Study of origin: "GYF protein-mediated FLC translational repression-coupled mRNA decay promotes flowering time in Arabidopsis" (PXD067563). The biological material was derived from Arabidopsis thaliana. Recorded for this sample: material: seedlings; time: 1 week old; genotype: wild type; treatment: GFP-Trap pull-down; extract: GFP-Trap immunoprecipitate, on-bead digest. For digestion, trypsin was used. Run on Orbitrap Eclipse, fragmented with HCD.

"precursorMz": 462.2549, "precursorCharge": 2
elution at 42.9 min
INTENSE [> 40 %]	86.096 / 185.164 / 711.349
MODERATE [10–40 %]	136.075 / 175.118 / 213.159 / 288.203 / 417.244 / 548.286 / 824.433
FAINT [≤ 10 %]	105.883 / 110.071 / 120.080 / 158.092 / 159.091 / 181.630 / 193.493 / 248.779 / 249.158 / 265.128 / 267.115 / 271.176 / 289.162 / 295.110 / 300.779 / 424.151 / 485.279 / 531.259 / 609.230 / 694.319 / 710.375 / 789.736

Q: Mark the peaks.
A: 711.349 is y5 | 185.164 is a2 | 86.096 is imm L/I | 288.203 is y2 | 548.286 is y4 | 136.075 is imm Y | 824.433 is y6 | 175.118 is y1 | 213.159 is b2 | 417.244 is y3 | 267.115 is internal-YM-CO | 424.151 is internal-YME | 295.110 is internal-YM | 158.092 is y1-NH3 | 694.319 is y5-NH3 | 271.176 is y2-NH3 | 531.259 is y4-NH3

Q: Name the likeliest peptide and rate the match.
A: VLYMEIR
Estimated probability: 99%

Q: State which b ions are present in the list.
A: b2.